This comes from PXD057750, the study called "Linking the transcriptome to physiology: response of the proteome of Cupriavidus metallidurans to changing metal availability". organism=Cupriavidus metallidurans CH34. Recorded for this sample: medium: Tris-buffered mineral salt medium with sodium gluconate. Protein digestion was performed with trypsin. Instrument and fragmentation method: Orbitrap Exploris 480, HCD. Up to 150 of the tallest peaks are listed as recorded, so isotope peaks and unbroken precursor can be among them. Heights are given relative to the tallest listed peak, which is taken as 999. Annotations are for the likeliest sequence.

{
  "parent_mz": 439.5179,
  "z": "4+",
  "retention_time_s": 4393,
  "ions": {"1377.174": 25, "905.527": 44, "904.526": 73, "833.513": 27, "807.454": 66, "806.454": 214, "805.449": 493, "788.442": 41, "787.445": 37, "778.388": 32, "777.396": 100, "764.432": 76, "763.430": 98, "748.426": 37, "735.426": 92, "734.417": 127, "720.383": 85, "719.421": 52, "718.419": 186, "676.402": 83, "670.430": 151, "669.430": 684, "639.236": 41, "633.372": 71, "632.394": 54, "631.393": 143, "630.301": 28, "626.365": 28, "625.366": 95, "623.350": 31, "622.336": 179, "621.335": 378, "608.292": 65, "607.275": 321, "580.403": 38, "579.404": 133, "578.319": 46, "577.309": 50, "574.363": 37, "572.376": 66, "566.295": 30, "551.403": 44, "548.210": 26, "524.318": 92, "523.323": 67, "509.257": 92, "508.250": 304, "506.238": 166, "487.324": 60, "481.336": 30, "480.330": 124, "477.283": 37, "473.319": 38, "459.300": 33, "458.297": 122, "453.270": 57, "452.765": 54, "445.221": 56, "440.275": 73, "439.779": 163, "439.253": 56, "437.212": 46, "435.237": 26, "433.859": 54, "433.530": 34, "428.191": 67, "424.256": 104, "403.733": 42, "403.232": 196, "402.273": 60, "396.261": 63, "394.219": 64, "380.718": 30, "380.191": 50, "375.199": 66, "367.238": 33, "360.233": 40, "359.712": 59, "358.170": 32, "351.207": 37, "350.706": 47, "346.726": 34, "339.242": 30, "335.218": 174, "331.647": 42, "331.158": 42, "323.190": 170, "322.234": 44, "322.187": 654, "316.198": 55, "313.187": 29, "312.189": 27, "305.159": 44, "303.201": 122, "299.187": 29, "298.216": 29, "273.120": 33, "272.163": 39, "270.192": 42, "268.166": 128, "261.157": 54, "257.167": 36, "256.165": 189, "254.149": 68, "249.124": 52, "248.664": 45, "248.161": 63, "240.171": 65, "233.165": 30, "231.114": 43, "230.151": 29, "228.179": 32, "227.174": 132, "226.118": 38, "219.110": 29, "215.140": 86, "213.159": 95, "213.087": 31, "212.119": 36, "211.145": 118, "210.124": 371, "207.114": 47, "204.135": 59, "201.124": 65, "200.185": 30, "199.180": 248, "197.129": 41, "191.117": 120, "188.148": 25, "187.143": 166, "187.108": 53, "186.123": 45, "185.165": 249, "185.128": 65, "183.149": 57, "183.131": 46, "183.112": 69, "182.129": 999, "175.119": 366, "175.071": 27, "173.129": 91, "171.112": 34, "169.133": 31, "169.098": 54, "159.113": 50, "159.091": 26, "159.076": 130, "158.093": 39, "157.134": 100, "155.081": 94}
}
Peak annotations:
y1 175.119
y2 360.233
y3 473.319
y4 574.363
y5 631.393
y5++ 316.198
y6 718.419
y6++ 359.712
y7 805.449
y7++ 403.232
y8 904.526
y8++ 452.765
b2 186.123
b6 524.318
b7 625.366
b7++ 313.187
y1-NH3 158.093
y6-H2O++ 350.706
y7-H2O 787.445
y7-H2O++ 394.219
b2-NH3 169.098
b3-NH3 226.118
b4-H2O 322.187
b6-NH3++ 254.149
b9-H2O 833.513
int GPI 268.166
int VSSG 331.158
int KGPI 396.261
b4-H2O M+1 323.190
y6-H2O++ M+1 351.207
y7++ M+1 403.733
y8++ M+1 453.270
b7 M+1 626.365
y5 M+1 632.394
y6 M+1 719.421
y7 M+1 806.454
y7 M+2 807.454
y8 M+1 905.527
Suggested sequence: GKGPIATILVSSGTLK[Carbamidomethyl]R - probable
Mods: carbamidomethylation on K16 | Molecular formula: C77H139N23O23 | Monoisotopic mass: 1754.0414 Da | Mass error: +0.6 ppm | Matched intensity: 28% | Source protein: Translation initiation factor IF-2 (infB, Q1LLR6) | Protein's organism: Cupriavidus metallidurans | Observed mass: 1754.042 Da | Residues the ladder does not order: G1-K2, G3-A6